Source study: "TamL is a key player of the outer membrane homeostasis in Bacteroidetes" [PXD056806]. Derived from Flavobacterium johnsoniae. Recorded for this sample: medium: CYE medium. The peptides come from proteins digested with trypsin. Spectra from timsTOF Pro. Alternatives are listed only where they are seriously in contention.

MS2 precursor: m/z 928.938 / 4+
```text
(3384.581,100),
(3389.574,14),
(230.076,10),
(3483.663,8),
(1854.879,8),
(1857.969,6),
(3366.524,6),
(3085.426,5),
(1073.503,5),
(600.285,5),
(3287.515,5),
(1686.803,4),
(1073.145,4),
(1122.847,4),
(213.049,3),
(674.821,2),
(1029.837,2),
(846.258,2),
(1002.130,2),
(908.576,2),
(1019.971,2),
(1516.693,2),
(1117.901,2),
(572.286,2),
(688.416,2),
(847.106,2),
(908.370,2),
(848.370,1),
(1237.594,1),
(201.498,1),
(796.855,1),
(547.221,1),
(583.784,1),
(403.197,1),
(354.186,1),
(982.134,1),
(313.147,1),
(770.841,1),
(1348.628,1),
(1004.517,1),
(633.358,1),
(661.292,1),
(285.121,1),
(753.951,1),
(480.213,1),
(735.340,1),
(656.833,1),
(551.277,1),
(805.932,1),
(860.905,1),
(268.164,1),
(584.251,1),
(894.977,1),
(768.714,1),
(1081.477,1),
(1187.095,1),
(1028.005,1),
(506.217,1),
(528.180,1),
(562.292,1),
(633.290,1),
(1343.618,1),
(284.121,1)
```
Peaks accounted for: 735.340 is y7+, 1081.477 is y10+ +SMQ, 1348.628 is y13+ +PAV, 674.821 is y13++, 1343.618 is y25++, 3085.426 is y30+, 3287.515 is y32+ +AM, 3384.581 is y33+ +P, 3483.663 is y34+ +V, 230.076 is b2+ +DN, 3366.524 is y33-H2O+, 213.049 is b2-NH3+, 480.213 is b5-NH3+, 770.841 is b16-NH3++, 268.164 is int(VPA)
Peptide candidates:
1. DNVPAMSGGVVTDAKDTFDQMGKPAVSMQMNSQGAK 60%
2. something unlisted 40%
Neutral mass: 3711.723 Da